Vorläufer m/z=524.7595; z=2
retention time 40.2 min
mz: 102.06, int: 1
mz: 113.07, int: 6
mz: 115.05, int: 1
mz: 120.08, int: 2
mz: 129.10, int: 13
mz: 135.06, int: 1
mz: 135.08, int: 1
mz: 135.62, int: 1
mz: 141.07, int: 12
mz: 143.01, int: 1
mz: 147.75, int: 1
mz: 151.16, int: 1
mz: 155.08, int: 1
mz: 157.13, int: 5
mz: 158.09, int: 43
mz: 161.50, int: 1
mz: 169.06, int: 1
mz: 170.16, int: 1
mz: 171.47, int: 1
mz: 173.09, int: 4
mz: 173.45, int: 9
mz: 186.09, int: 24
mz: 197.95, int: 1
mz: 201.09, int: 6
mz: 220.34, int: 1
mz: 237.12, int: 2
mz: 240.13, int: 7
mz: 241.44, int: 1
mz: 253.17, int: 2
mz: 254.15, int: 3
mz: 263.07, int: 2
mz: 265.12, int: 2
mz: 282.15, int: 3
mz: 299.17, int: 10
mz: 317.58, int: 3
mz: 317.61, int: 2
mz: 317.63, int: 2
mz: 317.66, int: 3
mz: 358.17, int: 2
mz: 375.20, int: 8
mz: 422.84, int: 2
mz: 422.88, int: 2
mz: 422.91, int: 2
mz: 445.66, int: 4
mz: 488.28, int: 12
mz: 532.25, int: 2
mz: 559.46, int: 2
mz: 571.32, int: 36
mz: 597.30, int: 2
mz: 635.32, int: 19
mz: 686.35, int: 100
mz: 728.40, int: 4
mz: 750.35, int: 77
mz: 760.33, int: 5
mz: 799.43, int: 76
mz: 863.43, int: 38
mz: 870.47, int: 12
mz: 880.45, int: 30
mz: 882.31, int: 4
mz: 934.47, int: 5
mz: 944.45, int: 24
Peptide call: NAIDM[+15.9949]IREA
Estimated probability: 0.99
Mods: oxidation on M5
Monoisotopic mass: 1047.5019 Da
Error: +2.4 ppm
Backbone bonds with an ion: 6 of 8
Species: Homo sapiens
Residues the ladder does not order: R7-A9
Peak identities: 102.06 (Imm-E), 158.09 (a2), 169.06 (b2-17), 186.09 (b2), 201.09 (y2-18), 282.15 (b3-17), 299.17 (b3), 358.17 (y3-17), 375.20 (y3), 488.28 (y4), 532.25 (DM[+15.9949]IR internal), 571.32 (y5-64), 635.32 (y5), 686.35 (y6-64), 750.35 (y6), 799.43 (y7-64), 863.43 (y7), 870.47 (y8-64), 934.47 (y8)

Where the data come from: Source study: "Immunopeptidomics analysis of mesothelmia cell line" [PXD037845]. The sample was prepared from Homo sapiens. The peptides were not produced by a protease digestion step. Instrument for these spectra: Orbitrap Fusion.